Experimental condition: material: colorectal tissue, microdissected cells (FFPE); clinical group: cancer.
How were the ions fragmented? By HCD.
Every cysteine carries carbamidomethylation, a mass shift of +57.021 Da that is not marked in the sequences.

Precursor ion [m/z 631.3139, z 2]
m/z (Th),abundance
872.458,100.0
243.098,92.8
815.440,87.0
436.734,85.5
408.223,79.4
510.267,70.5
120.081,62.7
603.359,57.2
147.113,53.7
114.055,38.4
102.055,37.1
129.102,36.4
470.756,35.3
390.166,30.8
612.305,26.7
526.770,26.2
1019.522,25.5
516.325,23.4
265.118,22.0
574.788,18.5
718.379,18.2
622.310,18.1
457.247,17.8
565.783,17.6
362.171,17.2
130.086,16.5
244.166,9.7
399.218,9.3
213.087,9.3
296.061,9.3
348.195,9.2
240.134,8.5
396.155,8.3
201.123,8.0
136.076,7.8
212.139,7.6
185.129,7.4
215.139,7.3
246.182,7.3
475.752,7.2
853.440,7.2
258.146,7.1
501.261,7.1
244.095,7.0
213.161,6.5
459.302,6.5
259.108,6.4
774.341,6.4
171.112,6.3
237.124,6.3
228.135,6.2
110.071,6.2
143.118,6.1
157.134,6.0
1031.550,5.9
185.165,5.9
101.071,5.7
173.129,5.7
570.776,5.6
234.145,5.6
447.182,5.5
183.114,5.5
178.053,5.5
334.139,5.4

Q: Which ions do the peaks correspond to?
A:
147.113 y_1
246.182 y_2
459.302 y_4
516.325 y_5
603.359 y_6
718.379 y_7
815.440 y_8
408.223 y_8^2
872.458 y_9
436.734 y_9^2
1019.522 y_10
510.267 y_10^2
574.788 y_11^2
114.055 b_1
243.098 b_2
390.166 b_3
447.182 b_4
129.102 y_1-H2O
130.086 y_1-NH3
399.218 y_8-H2O^2
501.261 y_10-H2O^2
565.783 y_11-H2O^2
362.171 a_3
622.310 p-H2O^2
213.087 PD internal
334.139 EFG internal
102.055 Imm-E
120.081 Imm-F

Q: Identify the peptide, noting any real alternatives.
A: [Acetyl]-AEFGPDSGGRVK
Est. probability: 0.99
Lower-ranked matches: none in contention